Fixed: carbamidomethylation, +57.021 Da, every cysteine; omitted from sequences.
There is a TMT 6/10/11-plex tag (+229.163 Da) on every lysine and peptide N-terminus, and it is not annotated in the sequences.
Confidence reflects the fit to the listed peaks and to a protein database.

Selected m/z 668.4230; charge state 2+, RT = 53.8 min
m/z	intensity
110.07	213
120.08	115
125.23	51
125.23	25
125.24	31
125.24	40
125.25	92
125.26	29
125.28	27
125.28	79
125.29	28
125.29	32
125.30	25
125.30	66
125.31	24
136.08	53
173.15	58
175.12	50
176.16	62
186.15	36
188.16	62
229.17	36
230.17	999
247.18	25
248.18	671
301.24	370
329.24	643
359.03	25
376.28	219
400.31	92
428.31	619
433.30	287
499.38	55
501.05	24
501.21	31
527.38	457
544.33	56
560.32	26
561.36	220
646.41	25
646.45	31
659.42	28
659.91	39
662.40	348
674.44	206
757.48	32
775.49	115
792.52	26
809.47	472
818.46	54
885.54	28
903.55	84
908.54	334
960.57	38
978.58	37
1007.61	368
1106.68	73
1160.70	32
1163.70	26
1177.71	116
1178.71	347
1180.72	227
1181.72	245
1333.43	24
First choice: VVVFTQGK - almost certain, 99%
Calculated mass: 1334.8328 Da
Mass error: -1.0 ppm
Intensity explained: 66%
Bond coverage: 7 of 7
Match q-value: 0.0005
Order not fixed by the main ion series: none
Fragment ions:
110.07	213	n/a
120.08	115	imm(F)
125.23	51	n/a
125.23	25	n/a
125.24	31	n/a
125.24	40	n/a
125.25	92	n/a
125.26	29	n/a
125.28	27	n/a
125.28	79	n/a
125.29	28	n/a
125.29	32	n/a
125.30	25	n/a
125.30	66	n/a
125.31	24	n/a
136.08	53	n/a
173.15	58	n/a
175.12	50	n/a
176.16	62	n/a
186.15	36	n/a
188.16	62	n/a
229.17	36	n/a
230.17	999	tag ion
247.18	25	n/a
248.18	671	n/a
301.24	370	a1
329.24	643	b1
359.03	25	n/a
376.28	219	y1
400.31	92	a2
428.31	619	b2
433.30	287	y2
499.38	55	a3
501.05	24	n/a
501.21	31	n/a
527.38	457	b3
544.33	56	y3-NH3
560.32	26	n/a
561.36	220	y3
646.41	25	n/a
646.45	31	a4
659.42	28	p-H2O++
659.91	39	p-NH3++
662.40	348	y4
674.44	206	b4
757.48	32	b5-H2O
775.49	115	b5
792.52	26	n/a
809.47	472	y5
818.46	54	n/a
885.54	28	b6-H2O
903.55	84	b6
908.54	334	y6
960.57	38	b7
978.58	37	n/a
1007.61	368	y7
1106.68	73	n/a
1160.70	32	n/a
1163.70	26	n/a
1177.71	116	n/a
1178.71	347	n/a
1180.72	227	n/a
1181.72	245	n/a
1333.43	24	n/a

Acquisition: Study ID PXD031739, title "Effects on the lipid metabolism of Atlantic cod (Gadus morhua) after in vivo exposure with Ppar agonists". The sample analysed here came from Gadus morhua. Experimental condition: material: liver. Protein digestion was performed with trypsin. Data were collected with HCD fragmentation on Q Exactive.